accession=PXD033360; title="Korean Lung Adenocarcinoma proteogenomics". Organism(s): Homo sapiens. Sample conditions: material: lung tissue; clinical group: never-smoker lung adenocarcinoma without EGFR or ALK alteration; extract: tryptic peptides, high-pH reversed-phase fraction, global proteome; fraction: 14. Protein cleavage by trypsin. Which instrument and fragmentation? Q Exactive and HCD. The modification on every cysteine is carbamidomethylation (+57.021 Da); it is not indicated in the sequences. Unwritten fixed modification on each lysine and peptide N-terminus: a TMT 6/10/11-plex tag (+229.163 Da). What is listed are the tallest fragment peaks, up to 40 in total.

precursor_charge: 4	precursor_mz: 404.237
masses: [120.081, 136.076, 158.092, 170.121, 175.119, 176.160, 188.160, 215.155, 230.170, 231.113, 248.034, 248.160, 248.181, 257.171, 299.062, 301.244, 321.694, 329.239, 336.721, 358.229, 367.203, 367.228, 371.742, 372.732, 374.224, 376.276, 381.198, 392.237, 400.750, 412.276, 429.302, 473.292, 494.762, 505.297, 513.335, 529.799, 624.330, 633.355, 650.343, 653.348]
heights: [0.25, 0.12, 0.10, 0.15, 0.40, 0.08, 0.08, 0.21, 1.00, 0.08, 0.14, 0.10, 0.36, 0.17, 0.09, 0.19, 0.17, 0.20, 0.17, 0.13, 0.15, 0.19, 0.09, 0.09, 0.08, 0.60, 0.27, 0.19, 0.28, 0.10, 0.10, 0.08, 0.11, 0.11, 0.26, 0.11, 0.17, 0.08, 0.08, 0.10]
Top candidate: HQEHINIHK (prob. 99%)
Chemical formula: C66[13C]8H118N20[15N]2O18; Theoretical neutral mass: 1612.9204 Da; Bond coverage: 6 of 8; From protein: Src substrate cortactin (CTTN, Q14247); Location: 49-57; Protein's organism: Homo sapiens; Specificity: one end was not made by the enzyme; Residues the ladder does not order: Q2-E3, I5-N6
Peak assignments: 230.170 -> intact tag | 257.171 -> y(2)++ | 367.228 -> b(1) | 376.276 -> y(1) | 381.198 -> b(4)++ | 494.762 -> b(6)++ | 513.335 -> y(2) | 624.330 -> b(3)